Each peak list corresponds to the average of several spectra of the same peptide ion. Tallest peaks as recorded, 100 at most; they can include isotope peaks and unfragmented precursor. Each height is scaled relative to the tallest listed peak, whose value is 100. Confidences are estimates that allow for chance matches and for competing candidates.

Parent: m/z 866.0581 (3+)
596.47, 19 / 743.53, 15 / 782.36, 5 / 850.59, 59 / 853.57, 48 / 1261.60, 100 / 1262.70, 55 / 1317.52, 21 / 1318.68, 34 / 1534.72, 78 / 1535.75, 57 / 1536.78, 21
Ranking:
1. [+304.2054]-DEDQPC[+57.0215]IVGSEPDQDFPGMR - 90%
Calculated monoisotopic mass: 2595.1524 Da; Explained intensity: 83%; From protein: Zeaxanthin epoxidase, chloroplastic (ZEP, Q9FGC7); Residues the ladder does not order: D1-V8, P12-D13, Q14-R20
Identified fragments: y10(2+) 596.47 | y7 850.59 | b8 1261.60 | b8 iso1 1262.70 | y12-H2O 1317.52 | b9 1318.68 | b11 1534.72 | b11 iso1 1535.75

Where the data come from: The origin of the sample is Arabidopsis thaliana. Fragmentation by CID. Low-resolution MS/MS; allow 0.5 m/z on fragment masses.